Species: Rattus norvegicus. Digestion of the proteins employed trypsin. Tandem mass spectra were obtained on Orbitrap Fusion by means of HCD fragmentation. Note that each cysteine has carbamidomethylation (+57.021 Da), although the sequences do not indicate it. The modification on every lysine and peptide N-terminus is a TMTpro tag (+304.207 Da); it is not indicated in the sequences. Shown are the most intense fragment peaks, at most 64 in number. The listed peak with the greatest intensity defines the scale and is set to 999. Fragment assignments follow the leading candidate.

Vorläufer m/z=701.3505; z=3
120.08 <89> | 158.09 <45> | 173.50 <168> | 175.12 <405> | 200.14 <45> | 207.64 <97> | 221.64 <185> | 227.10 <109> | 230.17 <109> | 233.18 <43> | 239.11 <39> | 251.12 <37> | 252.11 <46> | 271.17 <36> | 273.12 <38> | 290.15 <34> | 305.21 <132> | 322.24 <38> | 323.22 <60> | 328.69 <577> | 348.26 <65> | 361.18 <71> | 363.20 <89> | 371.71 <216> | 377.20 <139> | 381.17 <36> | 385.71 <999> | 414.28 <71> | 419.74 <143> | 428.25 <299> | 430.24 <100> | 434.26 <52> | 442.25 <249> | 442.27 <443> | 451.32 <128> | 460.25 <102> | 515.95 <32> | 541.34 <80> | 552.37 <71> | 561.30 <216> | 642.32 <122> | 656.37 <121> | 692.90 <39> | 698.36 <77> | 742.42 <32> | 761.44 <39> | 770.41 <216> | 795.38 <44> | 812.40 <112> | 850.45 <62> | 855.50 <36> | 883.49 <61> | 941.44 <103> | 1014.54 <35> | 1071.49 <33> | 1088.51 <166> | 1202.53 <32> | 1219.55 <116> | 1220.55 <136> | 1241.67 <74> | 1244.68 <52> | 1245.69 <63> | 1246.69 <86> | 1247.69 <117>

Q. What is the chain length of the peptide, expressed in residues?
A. 15 residues.

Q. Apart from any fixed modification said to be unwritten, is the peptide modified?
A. No modifications to list.

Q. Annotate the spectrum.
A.
120.08: imm. F
158.09: y1-NH3
175.12: y1
221.64: b1^2+
239.11: internal-HT
252.11: internal-NH
271.17: b2^2+
273.12: y2-NH3
290.15: y2
305.21: tag ion
328.69: b3^2+
361.18: y3
377.20: b4-NH3^2+
385.71: b4^2+
414.28: a1
442.25: b5^2+
442.27: b1
460.25: y4
541.34: b2
561.30: y5
656.37: b3
698.36: y6
742.42: a4
770.41: b4
795.38: y7-NH3
812.40: y7
855.50: a5
883.49: b5
941.44: y8
1014.54: b6
1071.49: y9-NH3
1088.51: y9
1202.53: y10-NH3
1219.55: y10
1220.55: y10 isotope

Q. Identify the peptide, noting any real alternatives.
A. HVDNIMFENHTVADR - firm

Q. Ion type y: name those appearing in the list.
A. y1, y2, y3, y4, y5, y6, y7, y8, y9 and y10.